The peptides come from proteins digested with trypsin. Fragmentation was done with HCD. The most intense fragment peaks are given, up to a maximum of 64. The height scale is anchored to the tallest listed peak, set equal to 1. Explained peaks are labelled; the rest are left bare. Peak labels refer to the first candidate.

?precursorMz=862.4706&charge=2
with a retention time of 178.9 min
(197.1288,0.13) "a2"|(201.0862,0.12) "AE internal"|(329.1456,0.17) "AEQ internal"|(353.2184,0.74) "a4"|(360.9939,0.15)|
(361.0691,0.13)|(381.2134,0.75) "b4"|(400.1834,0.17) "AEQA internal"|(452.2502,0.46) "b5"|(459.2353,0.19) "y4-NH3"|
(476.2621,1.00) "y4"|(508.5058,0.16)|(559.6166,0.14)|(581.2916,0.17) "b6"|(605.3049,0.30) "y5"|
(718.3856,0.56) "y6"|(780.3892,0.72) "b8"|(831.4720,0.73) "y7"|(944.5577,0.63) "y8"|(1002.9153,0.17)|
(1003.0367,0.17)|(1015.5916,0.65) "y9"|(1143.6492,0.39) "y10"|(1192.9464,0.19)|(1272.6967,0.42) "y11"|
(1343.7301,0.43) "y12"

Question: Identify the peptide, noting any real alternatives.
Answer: {"(pyro)-QIGVAEQAIILEPFGR": "very strong, 99%"}

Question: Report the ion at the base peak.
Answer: m/z 476.2621 is y4: the last 4 residues (PFGR), charge 1+.

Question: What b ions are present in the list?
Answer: b4, b5, b6 and b8.

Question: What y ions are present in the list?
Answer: y4, y5, y6, y7, y8, y9, y10, y11 and y12.

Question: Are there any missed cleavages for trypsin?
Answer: Zero missed sites.